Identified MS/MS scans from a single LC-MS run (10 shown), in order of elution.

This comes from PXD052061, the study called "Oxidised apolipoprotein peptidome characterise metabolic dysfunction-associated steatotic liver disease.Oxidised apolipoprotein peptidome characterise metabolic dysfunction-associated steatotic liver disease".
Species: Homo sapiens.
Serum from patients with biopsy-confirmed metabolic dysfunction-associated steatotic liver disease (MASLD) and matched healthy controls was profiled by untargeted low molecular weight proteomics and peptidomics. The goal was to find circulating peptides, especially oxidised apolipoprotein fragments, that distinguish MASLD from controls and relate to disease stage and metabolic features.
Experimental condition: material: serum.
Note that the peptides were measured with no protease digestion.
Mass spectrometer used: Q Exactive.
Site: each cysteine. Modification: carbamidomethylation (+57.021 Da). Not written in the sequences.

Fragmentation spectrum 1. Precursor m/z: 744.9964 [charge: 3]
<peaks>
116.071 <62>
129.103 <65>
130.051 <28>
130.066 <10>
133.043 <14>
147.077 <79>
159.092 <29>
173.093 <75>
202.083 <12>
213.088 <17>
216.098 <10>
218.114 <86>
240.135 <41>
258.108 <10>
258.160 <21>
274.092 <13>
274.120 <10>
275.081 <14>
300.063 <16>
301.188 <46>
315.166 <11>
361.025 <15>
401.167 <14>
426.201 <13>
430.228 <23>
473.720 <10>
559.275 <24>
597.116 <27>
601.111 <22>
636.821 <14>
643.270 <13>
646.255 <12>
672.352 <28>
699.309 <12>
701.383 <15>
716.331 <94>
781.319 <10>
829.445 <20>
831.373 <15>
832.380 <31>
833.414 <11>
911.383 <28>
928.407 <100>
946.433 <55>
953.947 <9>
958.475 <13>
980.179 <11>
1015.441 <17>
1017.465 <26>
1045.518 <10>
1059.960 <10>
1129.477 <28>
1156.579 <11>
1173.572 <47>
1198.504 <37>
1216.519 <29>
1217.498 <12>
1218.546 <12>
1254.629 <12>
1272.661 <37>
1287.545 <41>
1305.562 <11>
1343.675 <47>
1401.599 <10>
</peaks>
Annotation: 116.071 [y1 +P], 173.093 [y2 +G], 301.188 [y3 +K], 430.228 [y4 +E], 559.275 [y5 +E], 672.352 [y6 +L], 832.380 [y7 +C], 946.433 [y8 +N], 473.720 [y8(2+)], 1017.465 [y9 +A], 1218.546 [y11 +NS], 1305.562 [y12 +S], 716.331 [b5], 928.407 [b7 +PD], 1015.441 [b8 +S], 1129.477 [b9 +N], 1216.519 [b10 +S], 1287.545 [b11 +A], 1401.599 [b12 +N], 781.319 [b13(2+) +C], 699.309 [b5-NH3], 911.383 [b7-NH3], 1198.504 [b10-H2O], 258.160 [a2], 202.083 [internal-SN], 213.088 [internal-PD], 274.120 [internal-CL], 275.081 [internal-CN], 315.166 [internal-EKG], 133.043 [C(cam) immonium], 159.092 [W immonium]
Putative peptide: WVRCNPDSNSANCLEEKGP (secure, 99%)
Precursor error: -0.6 ppm
Matched intensity: 55%
Organism: Homo sapiens

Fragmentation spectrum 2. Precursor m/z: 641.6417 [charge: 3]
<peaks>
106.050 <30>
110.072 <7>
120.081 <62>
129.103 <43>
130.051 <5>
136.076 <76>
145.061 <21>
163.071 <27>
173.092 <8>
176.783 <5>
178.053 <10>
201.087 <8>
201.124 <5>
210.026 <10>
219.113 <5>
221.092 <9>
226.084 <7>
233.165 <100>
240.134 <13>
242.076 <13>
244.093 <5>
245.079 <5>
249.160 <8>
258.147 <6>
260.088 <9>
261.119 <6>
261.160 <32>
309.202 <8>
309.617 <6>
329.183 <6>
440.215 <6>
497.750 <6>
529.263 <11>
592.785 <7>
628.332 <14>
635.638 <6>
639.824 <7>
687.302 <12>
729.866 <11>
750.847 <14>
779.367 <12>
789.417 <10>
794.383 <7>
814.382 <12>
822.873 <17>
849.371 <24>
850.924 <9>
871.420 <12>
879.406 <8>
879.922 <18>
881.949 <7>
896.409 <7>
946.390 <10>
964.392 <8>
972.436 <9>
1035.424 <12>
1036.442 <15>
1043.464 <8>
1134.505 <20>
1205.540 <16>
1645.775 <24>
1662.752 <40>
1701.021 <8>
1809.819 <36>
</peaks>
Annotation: 106.050 [y1 +S], 163.071 [y2 +G], 849.371 [y8], 964.392 [y9 +D], 1035.424 [y10 +A], 1134.505 [y11 +V], 1205.540 [y12 +A], 1662.752 [y16], 1809.819 [y17 +F], 261.160 [b2 +LF], 789.417 [b7], 145.061 [y2-H2O], 260.088 [y3-H2O], 946.390 [y9-H2O], 822.873 [y16-H2O(2+)], 896.409 [y17-H2O(2+)], 529.263 [b10-NH3(2+)], 779.367 [b14-NH3(2+)], 233.165 [a2], 635.638 [precursor-H2O(3+)], 173.092 [internal-AE-CO], 201.087 [internal-AE], 219.113 [internal-FA], 240.134 [internal-EK-H2O], 244.093 [internal-DQ], 258.147 [internal-EK], 329.183 [internal-EKA], 120.081 [F immonium]
Putative peptide: LFAEEKAVADTRDQADGS (secure, 99%)
Precursor error: +0.8 ppm
Matched intensity: 56%
Organism: Homo sapiens

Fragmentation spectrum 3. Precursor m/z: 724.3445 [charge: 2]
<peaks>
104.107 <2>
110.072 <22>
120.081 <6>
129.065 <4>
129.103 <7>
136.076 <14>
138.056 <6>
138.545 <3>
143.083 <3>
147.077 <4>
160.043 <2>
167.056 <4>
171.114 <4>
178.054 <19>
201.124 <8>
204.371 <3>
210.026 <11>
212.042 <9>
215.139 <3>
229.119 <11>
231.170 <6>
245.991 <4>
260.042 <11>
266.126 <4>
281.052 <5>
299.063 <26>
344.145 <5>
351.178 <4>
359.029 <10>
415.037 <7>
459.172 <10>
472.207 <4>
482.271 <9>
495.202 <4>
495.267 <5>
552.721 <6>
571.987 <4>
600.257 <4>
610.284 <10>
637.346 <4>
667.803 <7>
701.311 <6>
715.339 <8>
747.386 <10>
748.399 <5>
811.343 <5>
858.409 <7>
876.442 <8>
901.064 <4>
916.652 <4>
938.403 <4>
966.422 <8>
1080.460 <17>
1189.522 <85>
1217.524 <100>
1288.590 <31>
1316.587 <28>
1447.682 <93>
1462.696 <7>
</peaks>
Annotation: 231.170 [y2 +VL], 482.271 [y5 +GGH], 747.386 [y7 +HQ], 876.442 [y8 +E], 495.267 [y9(2+) +L], 610.284 [y11(2+) +DD], 667.803 [y12(2+) +D], 229.119 [b2 +LD], 344.145 [b3 +D], 459.172 [b4 +D], 701.311 [b6 +LE], 966.422 [b8 +HQ], 1080.460 [b10 +GG], 1217.524 [b11 +H], 1316.587 [b12 +V], 858.409 [y8-H2O], 600.257 [b11-H2O(2+)], 201.124 [a2], 1189.522 [a11], 1288.590 [a12], 715.339 [precursor-H2O(2+)], 1447.682 [precursor], 266.126 [internal-HQ], 351.178 [internal-GGHV], 110.072 [H immonium]
Putative peptide: LDDDLEHQGGHVL (secure, 99%)
Precursor error: +0.4 ppm
Matched intensity: 70%
Organism: Homo sapiens

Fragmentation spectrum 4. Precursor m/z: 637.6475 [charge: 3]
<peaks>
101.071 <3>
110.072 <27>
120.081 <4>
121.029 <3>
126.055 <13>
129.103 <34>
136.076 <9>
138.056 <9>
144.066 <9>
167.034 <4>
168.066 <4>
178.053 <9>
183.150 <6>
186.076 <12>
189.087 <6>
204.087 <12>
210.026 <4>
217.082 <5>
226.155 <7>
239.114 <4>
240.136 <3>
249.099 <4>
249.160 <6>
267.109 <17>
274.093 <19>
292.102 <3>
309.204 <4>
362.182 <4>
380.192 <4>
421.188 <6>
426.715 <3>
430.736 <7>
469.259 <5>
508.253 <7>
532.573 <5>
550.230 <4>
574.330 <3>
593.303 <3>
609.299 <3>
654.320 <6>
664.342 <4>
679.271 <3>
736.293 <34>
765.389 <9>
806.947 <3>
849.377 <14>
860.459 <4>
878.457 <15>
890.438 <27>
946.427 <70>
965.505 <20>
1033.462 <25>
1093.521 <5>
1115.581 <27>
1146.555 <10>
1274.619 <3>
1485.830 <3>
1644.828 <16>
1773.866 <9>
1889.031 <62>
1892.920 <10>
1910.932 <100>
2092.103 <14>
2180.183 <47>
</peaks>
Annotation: 421.188 [y3 +MRD], 550.230 [y4 +E], 679.271 [y5 +E], 736.293 [y6 +G], 849.377 [y7 +L], 946.427 [y8 +P], 1033.462 [y9 +S], 1146.555 [y10 +L], 1644.828 [y14], 1773.866 [y15 +E], 267.109 [b2 +HE], 380.192 [b3 +L], 508.253 [b4 +Q], 765.389 [b6 +EK], 965.505 [b8 +LS], 249.099 [b2-H2O], 362.182 [b3-H2O], 860.459 [b7-H2O], 430.736 [b7-H2O(2+)], 239.114 [a2], 1910.932 [precursor], 101.071 [Q immonium], 110.072 [H immonium]
Putative peptide: HELQEKLSPLGEEMRD (secure, 99%)
Precursor error: +0.2 ppm
Matched intensity: 48%
Organism: Homo sapiens

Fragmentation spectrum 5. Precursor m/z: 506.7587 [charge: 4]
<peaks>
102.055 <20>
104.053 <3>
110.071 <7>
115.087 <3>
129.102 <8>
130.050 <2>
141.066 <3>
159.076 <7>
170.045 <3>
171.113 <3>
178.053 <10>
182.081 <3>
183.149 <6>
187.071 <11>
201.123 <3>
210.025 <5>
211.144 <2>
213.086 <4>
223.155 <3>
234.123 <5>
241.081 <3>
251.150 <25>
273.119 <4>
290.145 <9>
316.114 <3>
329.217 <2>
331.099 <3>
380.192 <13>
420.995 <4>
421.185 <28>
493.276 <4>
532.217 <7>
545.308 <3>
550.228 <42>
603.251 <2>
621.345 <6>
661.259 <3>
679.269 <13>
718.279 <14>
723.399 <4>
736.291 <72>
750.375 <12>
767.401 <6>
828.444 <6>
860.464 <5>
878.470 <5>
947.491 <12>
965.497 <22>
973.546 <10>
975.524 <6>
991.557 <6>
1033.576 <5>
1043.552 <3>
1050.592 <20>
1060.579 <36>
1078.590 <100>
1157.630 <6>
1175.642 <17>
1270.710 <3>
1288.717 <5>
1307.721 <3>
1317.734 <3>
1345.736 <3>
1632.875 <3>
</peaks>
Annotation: 290.145 [y2 +RD], 421.185 [y3 +M], 550.228 [y4 +E], 679.269 [y5 +E], 736.291 [y6 +G], 251.150 [b2 +LH], 380.192 [b3 +E], 493.276 [b4 +L], 750.375 [b6 +QE], 878.470 [b7 +K], 991.557 [b8 +L], 1078.590 [b9 +S], 1175.642 [b10 +P], 1288.717 [b11 +L], 1345.736 [b12 +G], 273.119 [y2-NH3], 532.217 [y4-H2O], 661.259 [y5-H2O], 718.279 [y6-H2O], 860.464 [b7-H2O], 973.546 [b8-H2O], 1060.579 [b9-H2O], 1157.630 [b10-H2O], 1270.710 [b11-H2O], 223.155 [a2], 1050.592 [a9], 159.076 [internal-GE-CO], 171.113 [internal-LG], 183.149 [internal-PL-CO], 187.071 [internal-GE], 201.123 [internal-LS], 211.144 [internal-PL], 316.114 [internal-GEE], 329.217 [internal-KLS], 102.055 [E immonium], 104.053 [M immonium], 110.071 [H immonium]
Putative peptide: LHELQEKLSPLGEEMRD (secure, 99%)
Precursor error: +0.6 ppm
Matched intensity: 79%
Organism: Homo sapiens

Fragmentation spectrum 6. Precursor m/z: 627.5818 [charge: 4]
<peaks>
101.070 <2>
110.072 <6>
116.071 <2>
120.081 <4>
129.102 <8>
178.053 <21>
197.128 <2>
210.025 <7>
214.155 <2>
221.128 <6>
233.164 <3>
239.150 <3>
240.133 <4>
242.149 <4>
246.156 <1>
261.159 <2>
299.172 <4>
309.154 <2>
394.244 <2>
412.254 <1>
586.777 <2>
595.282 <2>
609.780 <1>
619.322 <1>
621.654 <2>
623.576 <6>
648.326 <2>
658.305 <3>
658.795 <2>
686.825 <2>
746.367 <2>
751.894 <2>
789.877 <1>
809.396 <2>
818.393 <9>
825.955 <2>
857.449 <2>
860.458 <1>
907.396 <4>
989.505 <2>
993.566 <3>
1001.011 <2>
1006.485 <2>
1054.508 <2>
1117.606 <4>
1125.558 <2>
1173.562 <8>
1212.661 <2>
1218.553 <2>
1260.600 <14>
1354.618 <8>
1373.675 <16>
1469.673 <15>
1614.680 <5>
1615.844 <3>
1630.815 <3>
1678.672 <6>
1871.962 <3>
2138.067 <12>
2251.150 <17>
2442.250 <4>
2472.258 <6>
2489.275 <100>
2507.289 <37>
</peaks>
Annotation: 246.156 [y2 +RA], 648.326 [y5 +MRD], 1173.562 [y10], 1260.600 [y11 +S], 1373.675 [y12 +L], 1630.815 [y14 +EK], 1871.962 [y16 +LQ], 1001.011 [y17(2+) +E], 2138.067 [y18 +H], 2251.150 [y19 +L], 239.150 [b2-H2O], 240.133 [b2-NH3], 120.081 [b2-H2O(2+)], 619.322 [b5-NH3], 860.458 [b7-NH3], 989.505 [b8-NH3], 1117.606 [b9-NH3], 857.449 [b15-NH3(2+)], 101.070 [a1], 2507.289 [precursor], 110.072 [H immonium]
Putative peptide: QKLHELQEKLSPLGEEMRDRA (secure, 99%)
Precursor error: +0.8 ppm
Matched intensity: 35%
Organism: Homo sapiens

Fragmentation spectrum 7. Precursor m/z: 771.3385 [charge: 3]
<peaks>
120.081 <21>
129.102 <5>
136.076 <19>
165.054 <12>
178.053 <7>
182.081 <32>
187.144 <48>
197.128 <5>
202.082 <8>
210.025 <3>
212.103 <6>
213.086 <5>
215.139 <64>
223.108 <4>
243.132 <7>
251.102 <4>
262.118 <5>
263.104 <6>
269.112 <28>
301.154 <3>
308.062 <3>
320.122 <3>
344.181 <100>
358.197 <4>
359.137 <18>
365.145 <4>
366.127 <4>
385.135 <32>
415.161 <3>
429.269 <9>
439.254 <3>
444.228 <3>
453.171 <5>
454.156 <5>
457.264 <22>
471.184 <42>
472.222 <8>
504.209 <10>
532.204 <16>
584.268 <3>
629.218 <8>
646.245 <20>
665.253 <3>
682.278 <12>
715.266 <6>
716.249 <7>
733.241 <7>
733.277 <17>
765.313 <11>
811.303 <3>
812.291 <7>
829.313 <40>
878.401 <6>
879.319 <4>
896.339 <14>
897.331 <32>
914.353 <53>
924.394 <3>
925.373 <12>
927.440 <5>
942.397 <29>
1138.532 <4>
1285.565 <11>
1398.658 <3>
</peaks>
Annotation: 182.081 [y1 +Y], 269.112 [y2 +S], 914.353 [y8], 215.139 [b2 +TL], 344.181 [b3 +E], 457.264 [b4 +I], 927.440 [b9], 1138.532 [b11 +PN], 1285.565 [b12 +M(+15.99)], 1398.658 [b13 +I], 251.102 [y2-H2O], 365.145 [y3-H2O], 366.127 [y3-NH3], 896.339 [y8-H2O], 897.331 [y8-NH3], 197.128 [b2-H2O], 439.254 [b4-H2O], 187.144 [a2], 429.269 [a4], 202.082 [internal-NS], 212.103 [internal-PN], 213.086 [internal-DP], 243.132 [internal-LE], 262.118 [internal-FN], 263.104 [internal-DF], 320.122 [internal-GDF], 359.137 [internal-PNM(+15.99)], 385.135 [internal-PDGD], 471.184 [internal-PGNSD], 472.222 [internal-PNM(+15.99)I], 532.204 [internal-PDGDF], 646.245 [internal-PDGDFN], 120.081 [F immonium], 136.076 [Y immonium]
Putative peptide: TLEIPGNSDPNM(+15.99)IPDGDFNSY (probable, 90%)
Precursor error: -0.6 ppm
Matched intensity: 73%

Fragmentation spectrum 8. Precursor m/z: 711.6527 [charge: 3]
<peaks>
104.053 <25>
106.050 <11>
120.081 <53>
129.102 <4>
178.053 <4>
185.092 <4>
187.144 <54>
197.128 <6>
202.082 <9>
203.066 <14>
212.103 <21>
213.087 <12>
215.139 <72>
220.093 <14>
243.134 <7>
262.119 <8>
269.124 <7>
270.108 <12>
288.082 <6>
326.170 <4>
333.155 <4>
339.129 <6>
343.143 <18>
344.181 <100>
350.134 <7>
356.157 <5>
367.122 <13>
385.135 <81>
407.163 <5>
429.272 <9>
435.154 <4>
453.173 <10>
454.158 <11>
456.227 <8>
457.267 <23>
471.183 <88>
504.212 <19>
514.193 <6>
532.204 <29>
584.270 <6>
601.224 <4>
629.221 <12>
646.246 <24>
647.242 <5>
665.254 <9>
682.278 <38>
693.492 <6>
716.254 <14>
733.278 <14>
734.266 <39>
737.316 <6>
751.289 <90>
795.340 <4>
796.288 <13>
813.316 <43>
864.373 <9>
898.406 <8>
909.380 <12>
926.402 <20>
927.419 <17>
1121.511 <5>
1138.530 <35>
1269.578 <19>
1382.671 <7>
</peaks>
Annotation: 106.050 [y1 +S], 220.093 [y2 +N], 751.289 [y7], 864.373 [y8 +I], 215.139 [b2 +TL], 344.181 [b3 +E], 457.267 [b4 +I], 1138.530 [b11], 1269.578 [b12 +M], 1382.671 [b13 +I], 202.082 [y2-H2O], 203.066 [y2-NH3], 350.134 [y3-NH3], 733.278 [y7-H2O], 734.266 [y7-NH3], 197.128 [b2-H2O], 326.170 [b3-H2O], 1121.511 [b11-NH3], 187.144 [a2], 429.272 [a4], 185.092 [internal-DP-CO], 212.103 [internal-PN], 213.087 [internal-DP], 243.134 [internal-LE], 262.119 [internal-FN], 269.124 [internal-PGN], 270.108 [internal-PDG], 288.082 [internal-DGD], 343.143 [internal-PNM], 356.157 [internal-PGNS], 385.135 [internal-PDGD], 435.154 [internal-DGDF], 456.227 [internal-PNMI], 471.183 [internal-PGNSD], 532.204 [internal-PDGDF], 646.246 [internal-PDGDFN], 104.053 [M immonium], 120.081 [F immonium]
Putative peptide: TLEIPGNSDPNMIPDGDFNS (probable, 90%)
Precursor error: -0.3 ppm
Matched intensity: 76%

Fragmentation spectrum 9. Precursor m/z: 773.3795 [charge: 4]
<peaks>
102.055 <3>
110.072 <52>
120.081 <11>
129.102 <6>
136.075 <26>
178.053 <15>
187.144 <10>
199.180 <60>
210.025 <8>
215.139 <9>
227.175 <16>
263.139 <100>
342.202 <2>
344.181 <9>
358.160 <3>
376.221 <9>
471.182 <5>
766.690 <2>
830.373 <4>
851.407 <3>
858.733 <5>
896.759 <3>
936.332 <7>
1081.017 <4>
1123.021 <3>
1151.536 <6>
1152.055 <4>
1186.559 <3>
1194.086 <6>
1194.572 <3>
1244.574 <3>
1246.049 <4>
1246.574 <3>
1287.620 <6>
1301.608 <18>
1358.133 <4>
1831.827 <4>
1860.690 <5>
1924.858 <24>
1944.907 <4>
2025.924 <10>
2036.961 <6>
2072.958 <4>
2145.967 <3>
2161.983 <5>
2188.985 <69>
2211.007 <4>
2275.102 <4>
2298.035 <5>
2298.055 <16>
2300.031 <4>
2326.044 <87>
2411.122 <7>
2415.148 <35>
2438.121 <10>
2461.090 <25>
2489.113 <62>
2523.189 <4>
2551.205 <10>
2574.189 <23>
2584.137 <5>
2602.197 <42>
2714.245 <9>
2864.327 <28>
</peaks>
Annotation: 263.139 [y2 +PF], 376.221 [y3 +L], 2864.327 [y22], 227.175 [b2 +II], 342.202 [b3 +D], 2415.148 [b19], 851.407 [b20(3+) +H], 1358.133 [b21(2+) +Y], 199.180 [a2], 358.160 [internal-IDE], 102.055 [E immonium], 110.072 [H immonium], 120.081 [F immonium], 136.075 [Y immonium]
Putative peptide: IIDELFQDRFFTREPQDTYHYLPF (probable, 90%)
Precursor error: -1.1 ppm
Matched intensity: 37%
Organism: Homo sapiens

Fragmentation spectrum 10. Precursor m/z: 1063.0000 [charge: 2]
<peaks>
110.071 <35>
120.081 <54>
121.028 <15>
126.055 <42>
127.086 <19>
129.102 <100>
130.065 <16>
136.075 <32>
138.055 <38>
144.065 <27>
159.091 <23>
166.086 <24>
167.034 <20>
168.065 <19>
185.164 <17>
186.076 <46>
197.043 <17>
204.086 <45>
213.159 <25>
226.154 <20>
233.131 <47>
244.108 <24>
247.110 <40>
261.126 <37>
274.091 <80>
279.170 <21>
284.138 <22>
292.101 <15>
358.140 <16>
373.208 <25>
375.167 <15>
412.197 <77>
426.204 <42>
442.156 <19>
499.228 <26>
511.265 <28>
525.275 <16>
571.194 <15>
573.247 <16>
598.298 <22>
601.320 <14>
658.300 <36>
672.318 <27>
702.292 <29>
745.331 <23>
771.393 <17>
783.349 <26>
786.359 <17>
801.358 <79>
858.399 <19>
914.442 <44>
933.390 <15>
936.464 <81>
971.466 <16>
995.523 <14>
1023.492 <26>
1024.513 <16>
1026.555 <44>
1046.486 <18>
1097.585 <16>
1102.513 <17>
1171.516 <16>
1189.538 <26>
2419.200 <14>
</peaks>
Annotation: 166.086 [y1 +F], 279.170 [y2 +L], 426.204 [y3 +M(+15.99)], 525.275 [y4 +V], 936.464 [y7 +PWQ], 1023.492 [y8 +S], 213.159 [b2 +IV], 672.318 [b7], 801.358 [b8 +E], 914.442 [b9 +I], 971.466 [b10 +G], 1102.513 [b11 +M], 1189.538 [b12 +S], 783.349 [b8-H2O], 1171.516 [b12-H2O], 185.164 [a2], 375.167 [internal-QVM(+15.99)], 412.197 [internal-PWQ], 499.228 [internal-SPWQ], 511.265 [internal-PWQV], 658.300 [internal-PWQVM(+15.99)], 120.081 [F immonium], 159.091 [W immonium]
Putative peptide: IVEGSDAEIGMSPWQVM(+15.99)LF (secure, 99%)
Precursor error: -2.5 ppm
Matched intensity: 40%
Organism: Homo sapiens